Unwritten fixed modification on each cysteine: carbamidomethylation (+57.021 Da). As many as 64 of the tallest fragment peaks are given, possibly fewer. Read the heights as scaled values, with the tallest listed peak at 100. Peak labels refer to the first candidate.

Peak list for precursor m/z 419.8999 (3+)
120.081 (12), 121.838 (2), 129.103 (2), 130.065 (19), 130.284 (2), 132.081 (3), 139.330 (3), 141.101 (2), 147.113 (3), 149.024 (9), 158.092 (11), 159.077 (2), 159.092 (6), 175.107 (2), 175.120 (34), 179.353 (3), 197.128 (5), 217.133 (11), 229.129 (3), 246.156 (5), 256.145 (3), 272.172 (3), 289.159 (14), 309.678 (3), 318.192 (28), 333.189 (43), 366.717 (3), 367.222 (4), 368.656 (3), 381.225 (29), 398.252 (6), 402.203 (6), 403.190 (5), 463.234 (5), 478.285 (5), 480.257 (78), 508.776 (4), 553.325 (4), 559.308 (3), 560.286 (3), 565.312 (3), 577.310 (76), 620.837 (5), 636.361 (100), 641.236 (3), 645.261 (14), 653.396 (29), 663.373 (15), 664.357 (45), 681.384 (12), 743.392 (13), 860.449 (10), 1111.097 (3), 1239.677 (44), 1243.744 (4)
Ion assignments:
m/z 480.257: y4
m/z 577.310: y5
m/z 664.357: b5-NH3
m/z 333.189: y3
m/z 175.120: y1
m/z 381.225: b3-NH3
m/z 663.373: b5-H2O
m/z 289.159: y5 2+
m/z 120.081: imm F
m/z 681.384: b5
m/z 158.092: y1-NH3
m/z 860.449: y7
m/z 159.092: imm W
m/z 398.252: b3
m/z 246.156: y2
m/z 463.234: y4-NH3
m/z 508.776: y8 2+
m/z 553.325: internal LRPW
m/z 229.129: y2-NH3
m/z 560.286: y5-NH3
m/z 159.077: internal SA
Interpretation: QLRPWPFSAR (almost certain, 99%)
Calculated mass: 1256.6778 Da; Intensity explained: 54%; Cleavages seen: 7 of 9; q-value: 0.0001; Order not fixed by the main ion series: Q1-L2, P4-W5

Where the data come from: Species in the dataset: Spodoptera frugiperda and Trichoplusia ni. Experimental condition: strain: High Five; material: cells; extract: tryptic peptides, high pH reversed-phase prefractionated; method: MaxQuant Andromeda peak list, HCD FTMS. Proteins were digested with trypsin. Charge deconvolution was applied to those fragments whose charge was readable.